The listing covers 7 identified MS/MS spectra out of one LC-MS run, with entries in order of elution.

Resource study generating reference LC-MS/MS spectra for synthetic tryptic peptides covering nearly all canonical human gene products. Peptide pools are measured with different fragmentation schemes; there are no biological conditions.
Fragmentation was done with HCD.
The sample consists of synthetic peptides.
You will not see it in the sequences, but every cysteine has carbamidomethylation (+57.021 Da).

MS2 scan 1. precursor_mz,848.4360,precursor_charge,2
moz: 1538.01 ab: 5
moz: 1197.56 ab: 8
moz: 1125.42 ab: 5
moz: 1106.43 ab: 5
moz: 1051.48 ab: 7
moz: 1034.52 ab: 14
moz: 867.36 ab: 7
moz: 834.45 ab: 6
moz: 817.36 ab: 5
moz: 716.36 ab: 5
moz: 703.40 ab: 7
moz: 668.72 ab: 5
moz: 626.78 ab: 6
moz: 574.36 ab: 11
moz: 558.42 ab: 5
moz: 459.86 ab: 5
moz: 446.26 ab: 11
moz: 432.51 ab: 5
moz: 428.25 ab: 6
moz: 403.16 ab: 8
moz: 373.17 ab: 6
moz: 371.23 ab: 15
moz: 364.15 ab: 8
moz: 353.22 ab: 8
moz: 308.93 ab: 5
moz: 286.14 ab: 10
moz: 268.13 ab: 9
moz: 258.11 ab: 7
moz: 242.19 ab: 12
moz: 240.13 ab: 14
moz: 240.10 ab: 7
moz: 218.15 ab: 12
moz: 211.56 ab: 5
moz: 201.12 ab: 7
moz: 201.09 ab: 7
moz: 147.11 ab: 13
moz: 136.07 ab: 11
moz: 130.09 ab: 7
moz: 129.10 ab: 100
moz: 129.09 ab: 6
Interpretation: LKEQYAEMEKDLAK (prob. 0.99)
Chemical formula: C74H122N18O25S
Precursor error: +1.5 ppm
Precursor neutral mass: 1694.857 Da
Identified fragments:
moz: 1538.01 ab: 5 assignment: unassigned
moz: 1197.56 ab: 8 assignment: y10
moz: 1125.42 ab: 5 assignment: unassigned
moz: 1106.43 ab: 5 assignment: unassigned
moz: 1051.48 ab: 7 assignment: unassigned
moz: 1034.52 ab: 14 assignment: y9
moz: 867.36 ab: 7 assignment: unassigned
moz: 834.45 ab: 6 assignment: y7
moz: 817.36 ab: 5 assignment: unassigned
moz: 716.36 ab: 5 assignment: b6-17
moz: 703.40 ab: 7 assignment: y6
moz: 668.72 ab: 5 assignment: unassigned
moz: 626.78 ab: 6 assignment: unassigned
moz: 574.36 ab: 11 assignment: y5
moz: 558.42 ab: 5 assignment: unassigned
moz: 459.86 ab: 5 assignment: unassigned
moz: 446.26 ab: 11 assignment: y4
moz: 432.51 ab: 5 assignment: unassigned
moz: 428.25 ab: 6 assignment: y4-18
moz: 403.16 ab: 8 assignment: unassigned
moz: 373.17 ab: 6 assignment: int. EKD
moz: 371.23 ab: 15 assignment: b3
moz: 364.15 ab: 8 assignment: int. YAE
moz: 353.22 ab: 8 assignment: b3-18
moz: 308.93 ab: 5 assignment: unassigned
moz: 286.14 ab: 10 assignment: unassigned
moz: 268.13 ab: 9 assignment: unassigned
moz: 258.11 ab: 7 assignment: unassigned
moz: 242.19 ab: 12 assignment: b2
moz: 240.13 ab: 14 assignment: unassigned
moz: 240.10 ab: 7 assignment: unassigned
moz: 218.15 ab: 12 assignment: y2
moz: 211.56 ab: 5 assignment: unassigned
moz: 201.12 ab: 7 assignment: y2-17
moz: 201.09 ab: 7 assignment: unassigned
moz: 147.11 ab: 13 assignment: y1
moz: 136.07 ab: 11 assignment: Y immonium
moz: 130.09 ab: 7 assignment: y1-17
moz: 129.10 ab: 100 assignment: y1-18
moz: 129.09 ab: 6 assignment: unassigned

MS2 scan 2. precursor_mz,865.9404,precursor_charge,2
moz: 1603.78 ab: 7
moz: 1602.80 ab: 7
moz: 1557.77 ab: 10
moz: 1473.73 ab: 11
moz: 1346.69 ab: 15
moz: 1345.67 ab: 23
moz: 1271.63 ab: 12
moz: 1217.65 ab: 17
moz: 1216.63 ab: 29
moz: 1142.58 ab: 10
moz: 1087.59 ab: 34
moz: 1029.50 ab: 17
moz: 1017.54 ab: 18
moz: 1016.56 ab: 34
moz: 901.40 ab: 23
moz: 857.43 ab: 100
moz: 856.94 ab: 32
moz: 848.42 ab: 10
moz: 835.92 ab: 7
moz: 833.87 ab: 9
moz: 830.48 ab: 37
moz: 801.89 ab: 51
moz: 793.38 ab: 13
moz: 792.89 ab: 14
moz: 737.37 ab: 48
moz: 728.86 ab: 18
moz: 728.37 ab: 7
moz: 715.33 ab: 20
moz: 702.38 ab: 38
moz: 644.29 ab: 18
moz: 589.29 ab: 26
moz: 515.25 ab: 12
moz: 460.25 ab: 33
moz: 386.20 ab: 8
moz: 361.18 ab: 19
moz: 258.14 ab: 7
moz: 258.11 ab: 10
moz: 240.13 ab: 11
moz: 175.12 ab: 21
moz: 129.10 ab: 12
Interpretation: KEQEEAWKLEVGER (prob. 0.99)
Chemical formula: C75H119N21O26
Precursor error: +1.6 ppm
Precursor neutral mass: 1729.866 Da
Identified fragments:
moz: 1603.78 ab: 7 assignment: unassigned
moz: 1602.80 ab: 7 assignment: y13
moz: 1557.77 ab: 10 assignment: unassigned
moz: 1473.73 ab: 11 assignment: y12
moz: 1346.69 ab: 15 assignment: unassigned
moz: 1345.67 ab: 23 assignment: y11
moz: 1271.63 ab: 12 assignment: b10
moz: 1217.65 ab: 17 assignment: unassigned
moz: 1216.63 ab: 29 assignment: y10
moz: 1142.58 ab: 10 assignment: b9
moz: 1087.59 ab: 34 assignment: y9
moz: 1029.50 ab: 17 assignment: b8
moz: 1017.54 ab: 18 assignment: unassigned
moz: 1016.56 ab: 34 assignment: y8
moz: 901.40 ab: 23 assignment: b7
moz: 857.43 ab: 100 assignment: precursor-17(2+)
moz: 856.94 ab: 32 assignment: precursor-18(2+)
moz: 848.42 ab: 10 assignment: unassigned
moz: 835.92 ab: 7 assignment: unassigned
moz: 833.87 ab: 9 assignment: unassigned
moz: 830.48 ab: 37 assignment: y7
moz: 801.89 ab: 51 assignment: y13(2+)
moz: 793.38 ab: 13 assignment: y13-17(2+)
moz: 792.89 ab: 14 assignment: y13-18(2+)
moz: 737.37 ab: 48 assignment: y12(2+)
moz: 728.86 ab: 18 assignment: y12-17(2+)
moz: 728.37 ab: 7 assignment: y12-18(2+)
moz: 715.33 ab: 20 assignment: b6
moz: 702.38 ab: 38 assignment: y6
moz: 644.29 ab: 18 assignment: b5
moz: 589.29 ab: 26 assignment: y5
moz: 515.25 ab: 12 assignment: b4
moz: 460.25 ab: 33 assignment: y4
moz: 386.20 ab: 8 assignment: b3
moz: 361.18 ab: 19 assignment: y3
moz: 258.14 ab: 7 assignment: b2
moz: 258.11 ab: 10 assignment: int. EQ
moz: 240.13 ab: 11 assignment: b2-18
moz: 175.12 ab: 21 assignment: y1
moz: 129.10 ab: 12 assignment: unassigned

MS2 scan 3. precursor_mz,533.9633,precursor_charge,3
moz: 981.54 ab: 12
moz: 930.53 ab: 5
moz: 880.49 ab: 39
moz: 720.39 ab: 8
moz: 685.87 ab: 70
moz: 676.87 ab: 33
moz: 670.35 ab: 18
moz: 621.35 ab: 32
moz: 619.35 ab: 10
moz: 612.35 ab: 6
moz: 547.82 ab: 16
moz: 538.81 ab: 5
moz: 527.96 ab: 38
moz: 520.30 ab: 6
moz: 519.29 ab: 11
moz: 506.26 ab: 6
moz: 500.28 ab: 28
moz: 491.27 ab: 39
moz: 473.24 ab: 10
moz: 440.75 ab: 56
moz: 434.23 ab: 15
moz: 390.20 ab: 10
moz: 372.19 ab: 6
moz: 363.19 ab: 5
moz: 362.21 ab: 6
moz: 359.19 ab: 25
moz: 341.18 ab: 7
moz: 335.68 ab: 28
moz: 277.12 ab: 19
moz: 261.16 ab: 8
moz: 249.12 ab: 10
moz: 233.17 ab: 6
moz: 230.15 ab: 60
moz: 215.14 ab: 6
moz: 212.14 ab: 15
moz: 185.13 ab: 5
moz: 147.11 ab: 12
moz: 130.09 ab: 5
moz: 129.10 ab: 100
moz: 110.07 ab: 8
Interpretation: TKEFLTPLHVASEK (prob. 0.99)
Chemical formula: C73H118N18O22
Precursor error: +0.8 ppm
Precursor neutral mass: 1598.868 Da
Identified fragments:
moz: 981.54 ab: 12 assignment: y9
moz: 930.53 ab: 5 assignment: b8
moz: 880.49 ab: 39 assignment: y8
moz: 720.39 ab: 8 assignment: b6
moz: 685.87 ab: 70 assignment: y12(2+)
moz: 676.87 ab: 33 assignment: y12-18(2+)
moz: 670.35 ab: 18 assignment: y6
moz: 621.35 ab: 32 assignment: y11(2+)
moz: 619.35 ab: 10 assignment: b5
moz: 612.35 ab: 6 assignment: y11-18(2+)
moz: 547.82 ab: 16 assignment: y10(2+)
moz: 538.81 ab: 5 assignment: y10-18(2+)
moz: 527.96 ab: 38 assignment: precursor-18(3+)
moz: 520.30 ab: 6 assignment: unassigned
moz: 519.29 ab: 11 assignment: unassigned
moz: 506.26 ab: 6 assignment: b4
moz: 500.28 ab: 28 assignment: y13(3+)
moz: 491.27 ab: 39 assignment: y9(2+)
moz: 473.24 ab: 10 assignment: unassigned
moz: 440.75 ab: 56 assignment: y8(2+)
moz: 434.23 ab: 15 assignment: y4
moz: 390.20 ab: 10 assignment: int. EFL
moz: 372.19 ab: 6 assignment: int. EFL-18
moz: 363.19 ab: 5 assignment: y3
moz: 362.21 ab: 6 assignment: int. FLT
moz: 359.19 ab: 25 assignment: b3
moz: 341.18 ab: 7 assignment: b3-18
moz: 335.68 ab: 28 assignment: y6(2+)
moz: 277.12 ab: 19 assignment: int. EF
moz: 261.16 ab: 8 assignment: int. FL
moz: 249.12 ab: 10 assignment: int. EF-28
moz: 233.17 ab: 6 assignment: int. FL-28
moz: 230.15 ab: 60 assignment: b2
moz: 215.14 ab: 6 assignment: int. LT
moz: 212.14 ab: 15 assignment: b2-18
moz: 185.13 ab: 5 assignment: unassigned
moz: 147.11 ab: 12 assignment: y1
moz: 130.09 ab: 5 assignment: y1-17
moz: 129.10 ab: 100 assignment: y1-18
moz: 110.07 ab: 8 assignment: H immonium

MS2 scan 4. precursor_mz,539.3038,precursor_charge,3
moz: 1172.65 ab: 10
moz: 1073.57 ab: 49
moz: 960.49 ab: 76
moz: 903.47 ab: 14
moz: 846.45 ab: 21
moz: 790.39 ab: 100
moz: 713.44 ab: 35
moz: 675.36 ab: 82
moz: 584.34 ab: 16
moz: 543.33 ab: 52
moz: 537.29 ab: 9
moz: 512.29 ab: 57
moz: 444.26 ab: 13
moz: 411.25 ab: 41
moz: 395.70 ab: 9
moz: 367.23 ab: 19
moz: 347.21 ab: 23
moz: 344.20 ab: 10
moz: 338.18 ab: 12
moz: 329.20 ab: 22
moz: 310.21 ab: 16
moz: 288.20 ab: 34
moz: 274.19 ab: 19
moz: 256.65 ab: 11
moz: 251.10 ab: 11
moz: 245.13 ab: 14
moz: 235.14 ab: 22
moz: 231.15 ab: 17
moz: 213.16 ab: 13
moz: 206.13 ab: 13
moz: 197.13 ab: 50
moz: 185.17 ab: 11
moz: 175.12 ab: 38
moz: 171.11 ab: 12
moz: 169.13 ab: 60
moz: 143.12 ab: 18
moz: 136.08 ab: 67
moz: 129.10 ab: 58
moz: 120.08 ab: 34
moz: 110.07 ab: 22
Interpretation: KAFPVLGIDYTHVR (prob. 0.99)
Chemical formula: C76H118N20O19
Precursor error: +0.8 ppm
Precursor neutral mass: 1614.890 Da
Identified fragments:
moz: 1172.65 ab: 10 assignment: y10
moz: 1073.57 ab: 49 assignment: y9
moz: 960.49 ab: 76 assignment: y8
moz: 903.47 ab: 14 assignment: y7
moz: 846.45 ab: 21 assignment: unassigned
moz: 790.39 ab: 100 assignment: y6
moz: 713.44 ab: 35 assignment: b7
moz: 675.36 ab: 82 assignment: y5
moz: 584.34 ab: 16 assignment: unassigned
moz: 543.33 ab: 52 assignment: b5
moz: 537.29 ab: 9 assignment: y9(2+)
moz: 512.29 ab: 57 assignment: y4
moz: 444.26 ab: 13 assignment: b4
moz: 411.25 ab: 41 assignment: y3
moz: 395.70 ab: 9 assignment: y6(2+)
moz: 367.23 ab: 19 assignment: int. PVLG
moz: 347.21 ab: 23 assignment: b3
moz: 344.20 ab: 10 assignment: int. FPV
moz: 338.18 ab: 12 assignment: y5(2+)
moz: 329.20 ab: 22 assignment: b3-18
moz: 310.21 ab: 16 assignment: int. PVL
moz: 288.20 ab: 34 assignment: unassigned
moz: 274.19 ab: 19 assignment: y2
moz: 256.65 ab: 11 assignment: y4(2+)
moz: 251.10 ab: 11 assignment: unassigned
moz: 245.13 ab: 14 assignment: int. FP
moz: 235.14 ab: 22 assignment: unassigned
moz: 231.15 ab: 17 assignment: unassigned
moz: 213.16 ab: 13 assignment: int. VL
moz: 206.13 ab: 13 assignment: y3(2+)
moz: 197.13 ab: 50 assignment: int. PV
moz: 185.17 ab: 11 assignment: int. VL-28
moz: 175.12 ab: 38 assignment: y1
moz: 171.11 ab: 12 assignment: int. LG
moz: 169.13 ab: 60 assignment: int. PV-28
moz: 143.12 ab: 18 assignment: int. LG-28
moz: 136.08 ab: 67 assignment: Y immonium
moz: 129.10 ab: 58 assignment: unassigned
moz: 120.08 ab: 34 assignment: F immonium
moz: 110.07 ab: 22 assignment: H immonium

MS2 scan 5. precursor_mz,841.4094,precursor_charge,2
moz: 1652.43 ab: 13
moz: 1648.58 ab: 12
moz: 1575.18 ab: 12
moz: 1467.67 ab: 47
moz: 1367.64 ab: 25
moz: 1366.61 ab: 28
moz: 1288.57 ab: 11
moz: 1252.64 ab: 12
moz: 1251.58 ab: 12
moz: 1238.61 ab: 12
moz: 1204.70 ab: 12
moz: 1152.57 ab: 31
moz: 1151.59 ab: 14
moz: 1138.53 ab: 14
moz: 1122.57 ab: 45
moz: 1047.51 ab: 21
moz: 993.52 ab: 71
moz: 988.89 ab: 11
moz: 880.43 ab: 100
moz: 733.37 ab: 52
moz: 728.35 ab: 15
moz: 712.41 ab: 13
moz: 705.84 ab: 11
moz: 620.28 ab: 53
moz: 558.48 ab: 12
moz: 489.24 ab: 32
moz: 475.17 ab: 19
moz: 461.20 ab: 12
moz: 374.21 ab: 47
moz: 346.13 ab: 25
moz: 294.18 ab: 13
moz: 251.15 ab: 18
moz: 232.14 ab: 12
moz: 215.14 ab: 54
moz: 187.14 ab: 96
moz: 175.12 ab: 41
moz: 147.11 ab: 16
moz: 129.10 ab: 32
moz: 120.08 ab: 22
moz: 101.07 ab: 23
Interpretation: TLTDEELFLMDAQR (prob. 0.99)
Chemical formula: C72H116N18O26S
Precursor error: +0.8 ppm
Precursor neutral mass: 1680.804 Da
Identified fragments:
moz: 1652.43 ab: 13 assignment: unassigned
moz: 1648.58 ab: 12 assignment: unassigned
moz: 1575.18 ab: 12 assignment: unassigned
moz: 1467.67 ab: 47 assignment: y12
moz: 1367.64 ab: 25 assignment: unassigned
moz: 1366.61 ab: 28 assignment: unassigned
moz: 1288.57 ab: 11 assignment: unassigned
moz: 1252.64 ab: 12 assignment: unassigned
moz: 1251.58 ab: 12 assignment: unassigned
moz: 1238.61 ab: 12 assignment: unassigned
moz: 1204.70 ab: 12 assignment: unassigned
moz: 1152.57 ab: 31 assignment: unassigned
moz: 1151.59 ab: 14 assignment: unassigned
moz: 1138.53 ab: 14 assignment: unassigned
moz: 1122.57 ab: 45 assignment: unassigned
moz: 1047.51 ab: 21 assignment: unassigned
moz: 993.52 ab: 71 assignment: y8
moz: 988.89 ab: 11 assignment: unassigned
moz: 880.43 ab: 100 assignment: y7
moz: 733.37 ab: 52 assignment: y6
moz: 728.35 ab: 15 assignment: unassigned
moz: 712.41 ab: 13 assignment: unassigned
moz: 705.84 ab: 11 assignment: unassigned
moz: 620.28 ab: 53 assignment: y5
moz: 558.48 ab: 12 assignment: unassigned
moz: 489.24 ab: 32 assignment: y4
moz: 475.17 ab: 19 assignment: int. TDEE
moz: 461.20 ab: 12 assignment: unassigned
moz: 374.21 ab: 47 assignment: y3
moz: 346.13 ab: 25 assignment: int. TDE
moz: 294.18 ab: 13 assignment: unassigned
moz: 251.15 ab: 18 assignment: unassigned
moz: 232.14 ab: 12 assignment: unassigned
moz: 215.14 ab: 54 assignment: b2
moz: 187.14 ab: 96 assignment: a2
moz: 175.12 ab: 41 assignment: y1
moz: 147.11 ab: 16 assignment: unassigned
moz: 129.10 ab: 32 assignment: unassigned
moz: 120.08 ab: 22 assignment: F immonium
moz: 101.07 ab: 23 assignment: Q immonium

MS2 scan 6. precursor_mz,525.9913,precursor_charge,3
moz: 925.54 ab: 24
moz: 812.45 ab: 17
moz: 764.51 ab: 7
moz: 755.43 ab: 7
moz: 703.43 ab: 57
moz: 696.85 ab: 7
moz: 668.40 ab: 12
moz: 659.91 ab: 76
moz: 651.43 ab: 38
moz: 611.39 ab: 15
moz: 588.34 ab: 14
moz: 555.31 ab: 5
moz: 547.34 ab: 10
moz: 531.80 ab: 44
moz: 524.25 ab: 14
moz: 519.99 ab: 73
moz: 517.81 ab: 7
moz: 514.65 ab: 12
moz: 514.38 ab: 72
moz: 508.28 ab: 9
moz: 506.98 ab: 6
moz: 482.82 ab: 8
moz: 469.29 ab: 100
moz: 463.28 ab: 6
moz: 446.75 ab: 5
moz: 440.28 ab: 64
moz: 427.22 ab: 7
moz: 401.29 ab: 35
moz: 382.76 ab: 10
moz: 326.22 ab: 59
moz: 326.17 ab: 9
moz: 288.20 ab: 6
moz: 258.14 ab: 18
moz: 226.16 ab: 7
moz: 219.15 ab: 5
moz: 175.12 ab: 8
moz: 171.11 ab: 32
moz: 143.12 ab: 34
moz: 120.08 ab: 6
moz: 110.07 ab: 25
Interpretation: GLSPKESLLHLLIR (prob. 0.99)
Chemical formula: C72H126N20O19
Precursor error: +0.8 ppm
Precursor neutral mass: 1574.952 Da
Identified fragments:
moz: 925.54 ab: 24 assignment: b9
moz: 812.45 ab: 17 assignment: b8
moz: 764.51 ab: 7 assignment: y6
moz: 755.43 ab: 7 assignment: unassigned
moz: 703.43 ab: 57 assignment: y12(2+)
moz: 696.85 ab: 7 assignment: unassigned
moz: 668.40 ab: 12 assignment: int. PKESLL
moz: 659.91 ab: 76 assignment: y11(2+)
moz: 651.43 ab: 38 assignment: y5
moz: 611.39 ab: 15 assignment: y10(2+)
moz: 588.34 ab: 14 assignment: b11(2+)
moz: 555.31 ab: 5 assignment: int. PKESL
moz: 547.34 ab: 10 assignment: y9(2+)
moz: 531.80 ab: 44 assignment: b10(2+)
moz: 524.25 ab: 14 assignment: unassigned
moz: 519.99 ab: 73 assignment: precursor-18(3+)
moz: 517.81 ab: 7 assignment: unassigned
moz: 514.65 ab: 12 assignment: unassigned
moz: 514.38 ab: 72 assignment: y4
moz: 508.28 ab: 9 assignment: unassigned
moz: 506.98 ab: 6 assignment: unassigned
moz: 482.82 ab: 8 assignment: y8(2+)
moz: 469.29 ab: 100 assignment: y12(3+)
moz: 463.28 ab: 6 assignment: unassigned
moz: 446.75 ab: 5 assignment: unassigned
moz: 440.28 ab: 64 assignment: y11(3+)
moz: 427.22 ab: 7 assignment: unassigned
moz: 401.29 ab: 35 assignment: y3
moz: 382.76 ab: 10 assignment: y6(2+)
moz: 326.22 ab: 59 assignment: y5(2+)
moz: 326.17 ab: 9 assignment: unassigned
moz: 288.20 ab: 6 assignment: y2
moz: 258.14 ab: 18 assignment: b3
moz: 226.16 ab: 7 assignment: int. PK
moz: 219.15 ab: 5 assignment: unassigned
moz: 175.12 ab: 8 assignment: y1
moz: 171.11 ab: 32 assignment: b2
moz: 143.12 ab: 34 assignment: a2
moz: 120.08 ab: 6 assignment: unassigned
moz: 110.07 ab: 25 assignment: H immonium

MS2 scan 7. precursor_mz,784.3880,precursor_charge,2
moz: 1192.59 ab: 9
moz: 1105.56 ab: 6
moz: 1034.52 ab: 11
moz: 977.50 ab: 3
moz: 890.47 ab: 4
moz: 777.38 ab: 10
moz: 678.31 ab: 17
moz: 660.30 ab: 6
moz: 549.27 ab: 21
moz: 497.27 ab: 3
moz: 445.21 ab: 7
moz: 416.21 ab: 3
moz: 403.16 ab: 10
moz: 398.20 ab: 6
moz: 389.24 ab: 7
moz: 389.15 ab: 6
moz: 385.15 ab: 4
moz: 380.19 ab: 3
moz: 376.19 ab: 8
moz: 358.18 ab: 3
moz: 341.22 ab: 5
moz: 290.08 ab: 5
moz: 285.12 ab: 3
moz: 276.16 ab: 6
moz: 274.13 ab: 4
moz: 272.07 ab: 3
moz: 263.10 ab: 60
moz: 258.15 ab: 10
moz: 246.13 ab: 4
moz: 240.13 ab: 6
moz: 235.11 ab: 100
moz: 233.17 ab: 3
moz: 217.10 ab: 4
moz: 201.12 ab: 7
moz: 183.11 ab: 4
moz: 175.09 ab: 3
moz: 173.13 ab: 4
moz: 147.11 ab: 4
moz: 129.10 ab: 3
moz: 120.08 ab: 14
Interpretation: DFLSAGSLVECLEK (prob. 0.99)
Chemical formula: C68H110N16O24S
Precursor error: +0.9 ppm
Precursor neutral mass: 1566.761 Da
Identified fragments:
moz: 1192.59 ab: 9 assignment: y11
moz: 1105.56 ab: 6 assignment: y10
moz: 1034.52 ab: 11 assignment: y9
moz: 977.50 ab: 3 assignment: y8
moz: 890.47 ab: 4 assignment: b9
moz: 777.38 ab: 10 assignment: y6
moz: 678.31 ab: 17 assignment: b7
moz: 660.30 ab: 6 assignment: b7-18
moz: 549.27 ab: 21 assignment: y4
moz: 497.27 ab: 3 assignment: unassigned
moz: 445.21 ab: 7 assignment: b4-18
moz: 416.21 ab: 3 assignment: unassigned
moz: 403.16 ab: 10 assignment: int. ECL
moz: 398.20 ab: 6 assignment: unassigned
moz: 389.24 ab: 7 assignment: y3
moz: 389.15 ab: 6 assignment: int. VEC
moz: 385.15 ab: 4 assignment: int. ECL-18
moz: 380.19 ab: 3 assignment: unassigned
moz: 376.19 ab: 8 assignment: b3
moz: 358.18 ab: 3 assignment: b3-18
moz: 341.22 ab: 5 assignment: unassigned
moz: 290.08 ab: 5 assignment: int. EC
moz: 285.12 ab: 3 assignment: unassigned
moz: 276.16 ab: 6 assignment: y2
moz: 274.13 ab: 4 assignment: unassigned
moz: 272.07 ab: 3 assignment: int. EC-18
moz: 263.10 ab: 60 assignment: b2
moz: 258.15 ab: 10 assignment: y2-18
moz: 246.13 ab: 4 assignment: unassigned
moz: 240.13 ab: 6 assignment: unassigned
moz: 235.11 ab: 100 assignment: a2
moz: 233.17 ab: 3 assignment: unassigned
moz: 217.10 ab: 4 assignment: unassigned
moz: 201.12 ab: 7 assignment: int. LS
moz: 183.11 ab: 4 assignment: int. LS-18
moz: 175.09 ab: 3 assignment: unassigned
moz: 173.13 ab: 4 assignment: int. LS-28
moz: 147.11 ab: 4 assignment: y1
moz: 129.10 ab: 3 assignment: y1-18
moz: 120.08 ab: 14 assignment: F immonium